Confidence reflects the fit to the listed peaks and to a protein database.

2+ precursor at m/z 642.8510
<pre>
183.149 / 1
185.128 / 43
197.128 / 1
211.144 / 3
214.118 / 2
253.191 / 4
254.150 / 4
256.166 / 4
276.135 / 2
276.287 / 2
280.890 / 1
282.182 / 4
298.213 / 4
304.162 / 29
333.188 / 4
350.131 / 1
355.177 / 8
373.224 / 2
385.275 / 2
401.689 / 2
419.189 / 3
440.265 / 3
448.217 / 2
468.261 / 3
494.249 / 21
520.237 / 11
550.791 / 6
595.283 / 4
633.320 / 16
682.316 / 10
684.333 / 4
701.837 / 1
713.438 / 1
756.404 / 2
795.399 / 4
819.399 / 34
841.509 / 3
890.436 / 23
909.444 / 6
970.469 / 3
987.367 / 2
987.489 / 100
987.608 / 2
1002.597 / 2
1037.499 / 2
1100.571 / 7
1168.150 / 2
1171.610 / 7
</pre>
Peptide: IALPAWLTDER, probability 99%
Mods: none; Molecular formula: C59H93N15O17; Error: +0.0 ppm; Explained intensity: 82%; Bonds covered: 9 of 10; Organism: Chlorobaculum tepidum; Precursor neutral mass: 1283.687 Da; Order not shown by the fragments: E10-R11
Ion assignments:
<pre>
183.149 / 1 internal-LP-CO
185.128 / 43 b2
197.128 / 1 ?
211.144 / 3 internal-LP
214.118 / 2 ?
253.191 / 4 ?
254.150 / 4 ?
256.166 / 4 ?
276.135 / 2 ?
276.287 / 2 ?
280.890 / 1 ?
282.182 / 4 internal-ALP
298.213 / 4 b3
304.162 / 29 y2
333.188 / 4 ?
350.131 / 1 ?
355.177 / 8 internal-PAW
373.224 / 2 ?
385.275 / 2 ?
401.689 / 2 y6-NH3++
419.189 / 3 y3
440.265 / 3 ?
448.217 / 2 ?
468.261 / 3 internal-LPAW
494.249 / 21 y8++
520.237 / 11 y4
550.791 / 6 y9++
595.283 / 4 ?
633.320 / 16 y5
682.316 / 10 ?
684.333 / 4 internal-PAWLTD
701.837 / 1 ?
713.438 / 1 ?
756.404 / 2 ?
795.399 / 4 ?
819.399 / 34 y6
841.509 / 3 ?
890.436 / 23 y7
909.444 / 6 ?
970.469 / 3 y8-NH3
987.367 / 2 ?
987.489 / 100 y8
987.608 / 2 ?
1002.597 / 2 ?
1037.499 / 2 ?
1100.571 / 7 y9
1168.150 / 2 ?
1171.610 / 7 y10
</pre>

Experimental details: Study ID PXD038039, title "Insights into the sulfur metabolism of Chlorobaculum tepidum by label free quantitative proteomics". Sample source (organism): Chlorobaculum tepidum TLS. Sample details: material: whole cell lysate; time: 20 hours post incubation. Digestion of the proteins employed trypsin. Method used for fragmentation: HCD.